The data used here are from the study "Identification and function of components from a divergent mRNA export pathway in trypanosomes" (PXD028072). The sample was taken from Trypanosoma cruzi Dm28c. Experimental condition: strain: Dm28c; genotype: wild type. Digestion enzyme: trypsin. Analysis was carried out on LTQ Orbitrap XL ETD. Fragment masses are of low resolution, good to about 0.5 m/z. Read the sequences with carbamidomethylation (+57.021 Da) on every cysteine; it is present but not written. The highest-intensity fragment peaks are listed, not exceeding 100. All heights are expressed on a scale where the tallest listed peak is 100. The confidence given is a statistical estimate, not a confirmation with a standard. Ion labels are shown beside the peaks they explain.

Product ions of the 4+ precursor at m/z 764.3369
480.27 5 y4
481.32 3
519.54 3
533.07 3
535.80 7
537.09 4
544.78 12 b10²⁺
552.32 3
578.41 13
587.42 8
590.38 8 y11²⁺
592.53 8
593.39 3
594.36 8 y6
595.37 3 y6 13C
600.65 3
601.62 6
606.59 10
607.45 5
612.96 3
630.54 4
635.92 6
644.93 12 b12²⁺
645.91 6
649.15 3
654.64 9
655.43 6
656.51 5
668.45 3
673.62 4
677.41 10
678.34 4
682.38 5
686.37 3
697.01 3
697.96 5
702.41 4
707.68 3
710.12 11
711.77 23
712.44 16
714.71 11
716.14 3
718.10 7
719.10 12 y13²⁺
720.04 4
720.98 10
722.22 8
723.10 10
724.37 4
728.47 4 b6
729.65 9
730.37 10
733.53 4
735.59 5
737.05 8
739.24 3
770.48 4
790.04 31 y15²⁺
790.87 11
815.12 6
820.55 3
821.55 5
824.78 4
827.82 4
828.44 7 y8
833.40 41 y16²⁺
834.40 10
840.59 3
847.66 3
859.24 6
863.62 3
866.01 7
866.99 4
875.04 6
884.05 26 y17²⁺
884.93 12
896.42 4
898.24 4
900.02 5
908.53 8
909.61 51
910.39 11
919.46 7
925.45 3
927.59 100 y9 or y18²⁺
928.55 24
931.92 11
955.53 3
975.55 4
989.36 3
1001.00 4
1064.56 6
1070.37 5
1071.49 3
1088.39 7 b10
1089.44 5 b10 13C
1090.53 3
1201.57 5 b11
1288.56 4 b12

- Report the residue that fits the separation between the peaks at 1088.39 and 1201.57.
  The distance between the peaks is 113.18, which fits the residue mass of leucine or isoleucine (L/I), 113.08.

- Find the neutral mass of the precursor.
  The m/z less the proton mass (1.00728), all multiplied by 4, is 3053.318 Da.

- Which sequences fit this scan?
  VYCHPASADSISTSAAQEDHVSM[Oxidation]GGFSAR
P(correct): 0.99

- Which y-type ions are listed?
  y4, y6, y8, y11, y13, y15, y16 and y17.

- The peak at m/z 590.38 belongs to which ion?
  The annotation at m/z 590.38 is y11²⁺, which stands for the last 11 residues (DHVSMGGFSAR), charge 2+.

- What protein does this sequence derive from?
  Histidine ammonia-lyase (TCDM_05967, V5BD20), residues 306 to 334.

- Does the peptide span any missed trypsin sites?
  None present.